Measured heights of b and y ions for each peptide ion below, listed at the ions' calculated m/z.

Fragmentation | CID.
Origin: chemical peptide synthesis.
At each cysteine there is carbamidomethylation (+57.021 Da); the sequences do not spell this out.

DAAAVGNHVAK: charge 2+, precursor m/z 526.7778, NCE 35
625.342/1.000 "y6+";
433.746/0.606 "y9++";
724.410/0.557 "y7+";
329.146/0.410 "b4+";
469.264/0.266 "y10++";
398.227/0.253 "y8++";
258.108/0.236 "b3+";
428.214/0.234 "b5+";
795.447/0.220 "y8+";
454.277/0.210 "y4+";
187.071/0.181 "b2+";
906.443/0.172 "b10+";
485.235/0.164 "b6+";
835.406/0.156 "b9+";
218.150/0.114 "y2+";
568.320/0.100 "y5+";
362.709/0.089 "y7++";
866.484/0.084 "y9+";
736.337/0.070 "b8+";
599.278/0.058 "b7+";
418.206/0.052 "b9++";
317.218/0.048 "y3+";
313.174/0.040 "y6++";
937.521/0.013 "y10+"

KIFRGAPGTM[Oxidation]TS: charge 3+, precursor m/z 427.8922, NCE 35
588.813/1.000 "b11++";
538.289/0.390 "b10++";
464.772/0.135 "b9++";
545.356/0.134 "b4+";
337.211/0.096 "b6++";
385.737/0.074 "b7++";
207.098/0.062 "y2+";
414.248/0.060 "b8++";
512.202/0.059 "y5+";
389.255/0.048 "b3+";
577.287/0.039 "y11++";
447.211/0.022 "y9++";
354.133/0.021 "y3+";
673.414/0.014 "b6+";
242.186/0.012 "b2+";
770.467/0.010 "b7+";
273.182/0.009 "b4++";
609.255/0.007 "y6+";
195.131/0.004 "b3++";
680.292/0.002 "y7+";
737.313/0.002 "y8+";
602.377/0.002 "b5+";
928.536/0.001 "b9+";
893.415/0.001 "y9+";
1075.572/0.001 "b10+";
1040.483/0.001 "y10+";
827.489/0.001 "b8+"

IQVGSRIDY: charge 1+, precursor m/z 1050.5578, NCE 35
869.484/1.000 "b8+";
641.373/0.115 "b6+";
754.457/0.040 "b7+";
809.415/0.024 "y7+";
710.347/0.015 "y6+";
937.474/0.008 "y8+";
566.293/0.008 "y4+";
341.218/0.007 "b3+";
653.325/0.006 "y5+";
485.272/0.006 "b5+";
398.240/0.003 "b4+";
410.192/0.001 "y3+";
297.108/0.001 "y2+"

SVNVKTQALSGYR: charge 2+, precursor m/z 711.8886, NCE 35
895.463/1.000 "y8+";
1023.558/0.568 "y9+";
618.838/0.483 "y11++";
794.416/0.261 "y7+";
301.151/0.224 "b3+";
666.357/0.186 "y6+";
482.236/0.184 "y4+";
512.283/0.158 "y9++";
400.219/0.153 "b4+";
595.320/0.127 "y5+";
629.362/0.105 "b6+";
561.817/0.104 "y10++";
1122.627/0.087 "y10+";
395.204/0.068 "y3+";
941.541/0.060 "b9+";
1236.670/0.057 "y11+";
668.373/0.040 "y12++";
757.420/0.040 "b7+";
828.457/0.034 "b8+";
1028.573/0.031 "b10+";
1248.658/0.026 "b12+";
528.314/0.025 "b5+";
338.182/0.015 "y2+";
1085.595/0.008 "b11+";
543.301/0.008 "b11++";
379.214/0.006 "b7++";
471.274/0.004 "b9++";
448.235/0.003 "y8++";
315.184/0.003 "b6++";
397.711/0.002 "y7++"

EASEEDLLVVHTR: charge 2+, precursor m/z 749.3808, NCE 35
512.294/1.000 "y4+";
611.362/0.718 "y5+";
611.801/0.718 "b11++";
413.226/0.548 "y3+";
724.446/0.507 "y6+";
837.531/0.407 "y7+";
952.557/0.307 "y8+";
986.468/0.221 "b9+";
649.341/0.196 "y11++";
1081.600/0.181 "y9+";
887.399/0.164 "b8+";
684.859/0.117 "y12++";
661.231/0.099 "b6+";
1085.536/0.097 "b10+";
276.167/0.097 "y2+";
1222.595/0.097 "b11+";
774.315/0.089 "b7+";
605.825/0.061 "y10++";
1297.675/0.044 "y11+";
1210.643/0.039 "y10+";
541.304/0.039 "y9++";
1323.643/0.034 "b12+";
662.325/0.029 "b12++";
546.204/0.029 "b5+";
417.162/0.021 "b4+";
419.269/0.014 "y7++";
476.782/0.010 "y8++";
288.119/0.006 "b3+";
362.727/0.004 "y6++";
1368.712/0.001 "y12+"

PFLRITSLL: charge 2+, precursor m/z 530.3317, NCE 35
815.477/1.000 "b7+";
815.535/1.000 "y7+";
464.784/0.982 "b8++";
928.561/0.538 "b8+";
728.445/0.533 "b6+";
408.242/0.425 "b7++";
408.271/0.425 "y7++";
245.128/0.276 "b2+";
245.186/0.276 "y2+";
364.726/0.230 "b6++";
627.398/0.219 "b5+";
514.314/0.170 "b4+";
702.451/0.148 "y6+";
962.603/0.116 "y8+";
332.218/0.085 "y3+";
433.266/0.084 "y4+";
358.213/0.041 "b3+";
314.202/0.038 "b5++";
546.350/0.027 "y5+";
257.660/0.018 "b4++";
351.729/0.017 "y6++";
481.805/0.016 "y8++"

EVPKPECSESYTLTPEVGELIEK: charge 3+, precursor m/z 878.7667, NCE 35
1013.551/1.000 "y9+";
1114.599/0.508 "y10+";
688.388/0.124 "y6+";
507.279/0.107 "y9++";
1227.683/0.080 "y11+";
704.308/0.073 "b12++";
787.456/0.049 "y7+";
1328.731/0.048 "y12+";
1621.741/0.044 "b14+";
916.499/0.038 "y8+";
746.401/0.034 "y13++";
1306.562/0.033 "b11+";
789.917/0.032 "y14++";
653.785/0.031 "b11++";
631.366/0.027 "y5+";
1520.694/0.024 "b13+";
502.324/0.024 "y4+";
1056.467/0.021 "b9+";
1407.610/0.017 "b12+";
389.239/0.017 "y3+";
664.869/0.012 "y12++";
1143.499/0.011 "b10+";
572.253/0.010 "b10++";
614.345/0.009 "y11++";
927.424/0.008 "b8+";
276.155/0.008 "y2+";
276.163/0.008 "b5++";
854.438/0.008 "y15++";
680.361/0.007 "b6+";
840.392/0.005 "b7+";
454.266/0.005 "b4+";
326.171/0.004 "b3+";
977.969/0.004 "y17++";
1491.794/0.004 "y13+";
551.319/0.003 "b5+";
316.187/0.003 "y5++";
528.737/0.003 "b9++";
1578.826/0.002 "y14+";
1253.125/0.001 "y22++";
464.216/0.001 "b8++";
1718.794/0.001 "b15+";
394.232/0.001 "y7++";
251.665/0.001 "y4++"

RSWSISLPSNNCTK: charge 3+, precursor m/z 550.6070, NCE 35
820.362/1.000 "y7+";
410.685/0.803 "y7++";
830.452/0.497 "b7+";
415.730/0.278 "b7++";
717.368/0.204 "b6+";
467.227/0.101 "y8++";
630.336/0.093 "b5+";
408.191/0.079 "y3+";
522.234/0.073 "y4+";
510.743/0.068 "y9++";
752.354/0.061 "b13++";
464.256/0.054 "b8++";
723.309/0.052 "y6+";
507.772/0.051 "b9++";
701.830/0.048 "b12++";
359.188/0.046 "b6++";
517.252/0.037 "b4+";
636.277/0.030 "y5+";
315.672/0.027 "b5++";
621.815/0.022 "b11++";
430.220/0.014 "b3+";
244.140/0.013 "b2+";
259.130/0.013 "b4++";
1020.478/0.012 "y9+";
933.446/0.012 "y8+";
703.840/0.012 "y12++";
248.160/0.012 "y2+";
261.621/0.008 "y4++";
567.285/0.008 "y10++";
747.356/0.007 "y13++";
362.158/0.007 "y6++";
927.505/0.007 "b8+";
1014.537/0.004 "b9+";
204.599/0.001 "y3++";
1493.705/0.001 "y13+";
1128.580/0.001 "b10+"

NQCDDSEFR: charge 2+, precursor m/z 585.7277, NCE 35
928.346/1.000 "y7+";
768.316/0.293 "y6+";
322.187/0.292 "y2+";
996.336/0.261 "b8+";
243.109/0.205 "b2+";
538.262/0.179 "y4+";
528.706/0.171 "y8++";
653.289/0.123 "y5+";
518.166/0.114 "b4+";
403.139/0.086 "b3+";
849.268/0.074 "b7+";
451.230/0.072 "y3+";
175.119/0.063 "y1+";
633.193/0.052 "b5+";
464.677/0.044 "y7++";
720.225/0.036 "b6+";
1056.405/0.004 "y8+";
269.635/0.004 "y4++";
327.148/0.002 "y5++"

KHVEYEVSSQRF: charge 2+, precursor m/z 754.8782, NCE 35
690.831/1.000 "y11++";
1144.527/0.157 "y9+";
1243.595/0.155 "y10+";
1015.484/0.106 "y8+";
672.339/0.102 "b11++";
624.310/0.072 "y5+";
723.378/0.068 "y6+";
852.421/0.054 "y7+";
885.446/0.033 "b7+";
537.278/0.027 "y4+";
365.230/0.025 "b3+";
494.272/0.022 "b4+";
786.378/0.022 "b6+";
266.161/0.021 "b2+";
508.246/0.021 "y8++";
657.336/0.019 "b5+";
972.479/0.018 "b8+";
1380.654/0.018 "y11+";
1059.510/0.011 "b9+";
450.246/0.009 "y3+";
322.187/0.008 "y2+";
530.259/0.005 "b9++";
1187.569/0.005 "b10+";
622.301/0.004 "y10++";
594.288/0.004 "b10++";
443.227/0.002 "b7++";
362.193/0.001 "y6++";
1343.670/0.001 "b11+";
426.714/0.001 "y7++"